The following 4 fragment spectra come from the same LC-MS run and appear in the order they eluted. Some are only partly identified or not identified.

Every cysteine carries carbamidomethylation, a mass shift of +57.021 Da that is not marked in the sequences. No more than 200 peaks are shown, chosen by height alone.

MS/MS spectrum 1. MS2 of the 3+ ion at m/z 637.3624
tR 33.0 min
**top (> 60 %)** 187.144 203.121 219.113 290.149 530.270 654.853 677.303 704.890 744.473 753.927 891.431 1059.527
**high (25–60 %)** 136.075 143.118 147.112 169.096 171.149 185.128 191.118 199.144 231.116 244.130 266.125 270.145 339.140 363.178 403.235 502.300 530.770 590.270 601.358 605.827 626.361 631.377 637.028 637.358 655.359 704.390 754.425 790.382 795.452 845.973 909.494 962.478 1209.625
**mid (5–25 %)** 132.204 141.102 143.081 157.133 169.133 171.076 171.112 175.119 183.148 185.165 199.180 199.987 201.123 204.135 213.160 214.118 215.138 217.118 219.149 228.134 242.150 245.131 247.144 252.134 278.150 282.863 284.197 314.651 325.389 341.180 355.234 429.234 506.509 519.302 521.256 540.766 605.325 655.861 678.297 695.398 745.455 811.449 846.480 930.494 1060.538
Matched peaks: 147.112 y1, 204.135 y2, 601.358 y7, 795.452 y9, 909.494 y10, 519.302 y11++, 1209.625 y13, 605.325 y13++, 753.927 y16++, 845.973 y18++, 219.113 b2, 290.149 b3, 403.235 b4, 502.300 b5, 654.853 b13++, 704.390 b14++, 695.398 b14-H2O++, 191.118 a2, 637.028 parent+++, 228.134 int VGA, 242.150 int AGL, 284.197 int ALV, 355.234 int AALV, 605.827 y13++ 13C, 637.358 parent+++ 13C, 655.359 b13++ 13C, 655.861 b13++ 13C2, 704.890 b14++ 13C, 754.425 y16++ 13C, 846.480 y18++ 13C
Plausible peptides: {"FAALVVVGDKNGHVGAGLGK isolated at M+1": 0.99}
Mods: none; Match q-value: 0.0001

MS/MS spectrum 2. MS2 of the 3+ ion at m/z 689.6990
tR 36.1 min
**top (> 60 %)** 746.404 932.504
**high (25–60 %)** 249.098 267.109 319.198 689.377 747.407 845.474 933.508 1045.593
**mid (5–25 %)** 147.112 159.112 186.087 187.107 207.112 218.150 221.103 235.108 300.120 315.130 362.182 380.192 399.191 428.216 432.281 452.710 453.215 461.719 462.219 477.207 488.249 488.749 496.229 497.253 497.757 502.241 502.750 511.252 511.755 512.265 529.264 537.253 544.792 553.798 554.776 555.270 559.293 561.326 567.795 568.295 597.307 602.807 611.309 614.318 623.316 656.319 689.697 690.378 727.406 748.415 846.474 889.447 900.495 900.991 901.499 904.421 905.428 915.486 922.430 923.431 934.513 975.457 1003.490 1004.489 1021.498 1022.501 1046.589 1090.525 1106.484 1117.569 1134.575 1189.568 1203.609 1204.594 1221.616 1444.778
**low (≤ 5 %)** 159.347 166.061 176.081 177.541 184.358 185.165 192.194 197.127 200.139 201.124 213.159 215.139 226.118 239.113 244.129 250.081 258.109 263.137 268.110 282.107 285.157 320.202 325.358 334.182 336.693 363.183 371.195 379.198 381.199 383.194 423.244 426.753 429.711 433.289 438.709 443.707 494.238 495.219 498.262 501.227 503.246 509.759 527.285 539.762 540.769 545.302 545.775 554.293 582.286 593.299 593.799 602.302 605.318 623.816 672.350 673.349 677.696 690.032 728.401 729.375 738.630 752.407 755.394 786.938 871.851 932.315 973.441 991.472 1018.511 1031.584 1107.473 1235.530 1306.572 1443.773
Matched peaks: 147.112 y1, 218.150 y2, 319.198 y3, 432.281 y4, 561.326 y5, 746.404 y7, 845.474 y8, 423.244 y8++, 932.504 y9, 1045.593 y10, 1443.773 y14, 900.495 y17++, 267.109 b2, 380.192 b3, 495.219 b4, 623.316 b5, 922.430 b8, 461.719 b8++, 1021.498 b9, 511.252 b9++, 1134.575 b10, 567.795 b10++, 1221.616 b11, 611.309 b11++, 200.139 y2-H2O, 201.124 y2-NH3, 672.350 y6-NH3, 728.401 y7-H2O, 729.375 y7-NH3, 915.486 y9-NH3, 249.098 b2-H2O, 362.182 b3-H2O, 477.207 b4-H2O, 904.421 b8-H2O, 452.710 b8-H2O++, 1003.490 b9-H2O, 502.241 b9-H2O++, 1117.569 b10-NH3, 1203.609 b11-H2O, 1204.594 b11-NH3, 602.302 b11-H2O++, 239.113 a2, 159.112 int SV-CO, 185.165 int VL-CO, 186.087 int GQ, 187.107 int SV, 197.127 int IT-H2O, 213.159 int VL, 215.139 int IT, 244.129 int DK, 258.109 int QE, 282.107 int PSD-H2O, 285.157 int VGQ, 300.120 int PSD, 315.130 int GQE, 371.195 int QEI, 399.191 int PSDV, 428.216 int DKPS, 268.110 b2 13C, 320.202 y3 13C, 363.183 b3-H2O 13C, 381.199 b3 13C, 453.215 b8-H2O++ 13C, 462.219 b8++ 13C, 511.755 b9++ 13C, 568.295 b10++ 13C, 602.807 b11-H2O++ 13C, 673.349 y6-NH3 13C, 747.407 y7 13C, 748.415 y7 13C2, 846.474 y8 13C, 900.991 y17++ 13C, 901.499 y17++ 13C2, 905.428 b8-H2O 13C, 923.431 b8 13C, 933.508 y9 13C, 934.513 y9 13C2, 1004.489 b9-H2O 13C, 1022.501 b9 13C, 1046.589 y10 13C, 1444.778 y14 13C
Plausible peptides: {"EHIDKPSDVLSVGQEITAK isolated at M+1": 0.99}
Mods: none; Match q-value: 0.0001

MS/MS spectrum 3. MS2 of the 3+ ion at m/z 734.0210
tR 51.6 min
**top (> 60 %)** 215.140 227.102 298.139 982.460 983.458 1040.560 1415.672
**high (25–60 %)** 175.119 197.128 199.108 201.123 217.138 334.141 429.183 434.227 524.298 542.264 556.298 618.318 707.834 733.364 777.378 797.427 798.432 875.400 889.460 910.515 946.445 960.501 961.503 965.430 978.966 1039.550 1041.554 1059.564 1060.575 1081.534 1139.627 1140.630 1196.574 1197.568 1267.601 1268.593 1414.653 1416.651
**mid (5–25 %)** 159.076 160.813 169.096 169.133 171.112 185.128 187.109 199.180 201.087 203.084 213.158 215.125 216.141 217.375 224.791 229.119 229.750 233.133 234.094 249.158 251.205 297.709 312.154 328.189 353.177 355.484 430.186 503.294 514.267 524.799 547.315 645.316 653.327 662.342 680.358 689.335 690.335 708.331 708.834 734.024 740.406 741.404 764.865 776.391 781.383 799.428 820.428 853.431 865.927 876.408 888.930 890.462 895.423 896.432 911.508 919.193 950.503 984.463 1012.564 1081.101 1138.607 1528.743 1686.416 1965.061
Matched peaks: 175.119 y1, 503.294 y4, 618.318 y5, 781.383 y6, 895.423 y7, 982.460 y8, 1081.534 y9, 1196.574 y10, 1267.601 y11, 1414.653 y12, 707.834 y12++, 690.335 y18+++, 965.430 y8-NH3, 215.140 a2, 298.139 int PEA, 334.141 int FAD, 429.183 int PEAM, 542.264 int PEAMI, 689.335 int PEAMIF, 216.141 a2 13C, 430.186 int PEAM 13C, 708.331 y12++ 13C, 708.834 y12++ 13C2, 896.432 y7 13C, 983.458 y8 13C, 984.463 y8 13C2, 1197.568 y10 13C, 1268.593 y11 13C
Plausible peptides: {"EIPEAMIFADVSNYDEAKR isolated at M+2": 0.99}
Mods: none; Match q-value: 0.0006

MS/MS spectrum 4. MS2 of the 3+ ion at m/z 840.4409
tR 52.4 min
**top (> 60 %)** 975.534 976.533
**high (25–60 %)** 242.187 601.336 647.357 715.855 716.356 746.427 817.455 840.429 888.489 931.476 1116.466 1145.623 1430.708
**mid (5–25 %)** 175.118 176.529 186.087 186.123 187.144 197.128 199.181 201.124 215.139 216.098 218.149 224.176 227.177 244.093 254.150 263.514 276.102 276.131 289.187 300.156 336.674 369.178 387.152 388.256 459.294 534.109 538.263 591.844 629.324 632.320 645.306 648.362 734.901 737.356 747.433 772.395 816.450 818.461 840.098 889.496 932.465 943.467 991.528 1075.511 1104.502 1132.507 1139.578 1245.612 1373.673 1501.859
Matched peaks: 218.149 y2, 289.187 y3, 388.256 y4, 459.294 y5, 647.357 y7, 746.427 y8, 817.455 y9, 888.489 y10, 975.534 y11, 1145.623 y13, 242.187 b2, 1075.511 b11, 538.263 b11++, 1245.612 b13, 1373.673 b14, 1430.708 b15, 715.855 b15++, 772.395 b16++, 201.124 y2-NH3, 224.176 b2-H2O, 186.087 int GQ, 648.362 y7 13C, 716.356 b15++ 13C, 747.433 y8 13C, 818.461 y9 13C, 889.496 y10 13C, 976.533 y11 13C
Plausible peptides: {"KIP(+15.99)GVDMSSGSLGQGISAAVGMAVAAK isolated at M+1": 0.50, "KIPGVDM(+15.99)SSGSLGQGISAAVGMAVAAK isolated at M+1": 0.45}
Positional isomers that this scan does not fully resolve.

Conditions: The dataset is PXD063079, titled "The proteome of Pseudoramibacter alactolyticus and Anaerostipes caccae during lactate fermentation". Species listed for the study: Anaerostipes caccae and Pseudoramibacter alactolyticus. The digestion used trypsin. Recorded with HCD fragmentation (instrument: Q Exactive).